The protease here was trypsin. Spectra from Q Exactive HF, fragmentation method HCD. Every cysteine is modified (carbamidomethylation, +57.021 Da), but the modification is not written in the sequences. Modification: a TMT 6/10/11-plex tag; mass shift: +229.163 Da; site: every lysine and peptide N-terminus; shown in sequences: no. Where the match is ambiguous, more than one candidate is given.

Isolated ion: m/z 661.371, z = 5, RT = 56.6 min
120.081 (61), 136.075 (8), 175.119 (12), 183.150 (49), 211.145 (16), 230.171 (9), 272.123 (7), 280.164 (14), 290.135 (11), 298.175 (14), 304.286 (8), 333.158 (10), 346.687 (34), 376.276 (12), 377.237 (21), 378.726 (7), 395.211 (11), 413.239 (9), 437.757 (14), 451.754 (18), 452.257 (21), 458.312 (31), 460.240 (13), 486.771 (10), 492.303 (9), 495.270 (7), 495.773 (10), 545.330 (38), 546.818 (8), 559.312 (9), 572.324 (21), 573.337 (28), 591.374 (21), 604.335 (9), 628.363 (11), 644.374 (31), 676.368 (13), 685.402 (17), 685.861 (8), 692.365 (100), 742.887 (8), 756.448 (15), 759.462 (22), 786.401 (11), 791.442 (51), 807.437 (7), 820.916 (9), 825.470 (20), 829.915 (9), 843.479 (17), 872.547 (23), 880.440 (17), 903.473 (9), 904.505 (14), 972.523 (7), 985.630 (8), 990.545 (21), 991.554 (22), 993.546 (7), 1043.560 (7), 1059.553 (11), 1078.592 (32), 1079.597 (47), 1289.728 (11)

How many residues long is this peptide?
23 residues.

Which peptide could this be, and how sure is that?
VYVPALIFGQLLTSSNYDDDEKK (99%)

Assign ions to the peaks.
- imm F, 120.081
- imm Y, 136.075
- tag ion, 230.171
- FGQ internal, 333.158
- y1, 376.276
- b2, 492.303
- y5^2, 546.818
- b3, 591.374
- y6^2, 604.335
- y7^2, 685.861
- y8^2, 742.887
- b5, 759.462
- y9^2, 786.401
- y10-H2O^2, 820.916
- y10^2, 829.915
- b6, 872.547
- y11^2, 880.440
- b7, 985.630

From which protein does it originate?
DNA topoisomerase 2 (Top2b, A0A8I5Y7L4), residues 144 to 166; the same sequence is also encoded elsewhere (other genes: 1).